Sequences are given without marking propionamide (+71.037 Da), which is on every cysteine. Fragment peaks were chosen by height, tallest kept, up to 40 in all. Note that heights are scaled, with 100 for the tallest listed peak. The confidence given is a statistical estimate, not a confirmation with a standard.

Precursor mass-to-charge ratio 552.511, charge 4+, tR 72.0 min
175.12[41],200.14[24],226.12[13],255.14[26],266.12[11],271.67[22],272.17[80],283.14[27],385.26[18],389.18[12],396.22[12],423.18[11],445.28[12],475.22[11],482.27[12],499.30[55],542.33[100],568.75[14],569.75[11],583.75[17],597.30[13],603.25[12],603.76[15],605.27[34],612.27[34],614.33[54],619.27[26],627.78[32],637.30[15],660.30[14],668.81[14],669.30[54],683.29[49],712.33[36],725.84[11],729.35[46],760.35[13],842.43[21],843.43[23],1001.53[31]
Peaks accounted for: none made
Possible identities: unassigned
Precursor neutral mass: 2206.015 Da

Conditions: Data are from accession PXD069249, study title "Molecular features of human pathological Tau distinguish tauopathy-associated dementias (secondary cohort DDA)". Material from Homo sapiens was analysed. Sample conditions: material: brain tissue, Brodmann area 39; extract: sarkosyl-insoluble fraction; clinical group: progressive supranuclear palsy. The proteins were cleaved with trypsin. Fragmentation: HCD; instrument: Q Exactive HF.